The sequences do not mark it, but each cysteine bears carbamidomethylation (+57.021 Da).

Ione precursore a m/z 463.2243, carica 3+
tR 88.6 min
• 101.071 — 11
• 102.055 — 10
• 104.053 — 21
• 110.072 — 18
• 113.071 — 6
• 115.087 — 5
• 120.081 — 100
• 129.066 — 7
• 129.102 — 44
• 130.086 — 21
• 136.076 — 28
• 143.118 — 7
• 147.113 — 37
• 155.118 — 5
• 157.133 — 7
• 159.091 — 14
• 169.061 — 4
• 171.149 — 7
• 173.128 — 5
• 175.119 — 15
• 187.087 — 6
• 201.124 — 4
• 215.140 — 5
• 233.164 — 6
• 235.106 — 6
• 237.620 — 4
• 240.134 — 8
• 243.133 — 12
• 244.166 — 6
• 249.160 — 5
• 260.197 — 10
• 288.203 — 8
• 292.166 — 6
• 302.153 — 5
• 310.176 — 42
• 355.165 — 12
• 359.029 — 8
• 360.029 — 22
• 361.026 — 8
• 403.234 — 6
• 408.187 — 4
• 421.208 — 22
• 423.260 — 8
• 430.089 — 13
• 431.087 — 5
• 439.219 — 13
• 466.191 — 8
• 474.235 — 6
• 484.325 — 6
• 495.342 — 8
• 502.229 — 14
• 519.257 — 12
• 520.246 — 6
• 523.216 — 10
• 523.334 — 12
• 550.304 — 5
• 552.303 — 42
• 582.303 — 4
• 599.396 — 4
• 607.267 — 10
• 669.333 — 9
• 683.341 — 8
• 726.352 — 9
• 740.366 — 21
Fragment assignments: 147.113 [y1 +K]; 310.176 [y2 +Y]; 439.219 [y3 +E]; 552.303 [y4 +L]; 683.341 [y5 +M]; 740.366 [y6 +G]; 187.087 [b3²⁺ +EKD]; 520.246 [b4 +F]; 129.102 [y1-H2O]; 130.086 [y1-NH3]; 292.166 [y2-H2O]; 421.208 [y3-H2O]; 240.134 [b2-H2O]; 355.165 [b3-H2O]; 502.229 [b4-H2O]; 102.055 [a1]; 215.140 [LE-CO internal]; 243.133 [LE internal]; 302.153 [GML internal]; 519.257 [KDFQ internal]; 101.071 [imm Q]; 104.053 [imm M]; 120.081 [imm F]; 136.076 [imm Y]
ID: EKDFQGMLEYK
Est. probability: 99%
Modified residues: none; Error: +1.5 ppm; Intensity explained: 61%; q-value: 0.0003; Source protein: Unconventional myosin-Va (Myo5a, Q99104); Species: Mus musculus; Observed mass: 1386.651 Da; Order not shown by the fragments: E1-D3

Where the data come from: The sample was taken from Mus musculus. The sample: material: whole brain lysate immunoprecipitate; treatment: anti-Gαo IP, GDP; dose: 100 µM nucleotide; extract: gel plug in-gel tryptic digest. Proteolysis was carried out with trypsin. How were the spectra acquired? On Q Exactive Plus, using HCD.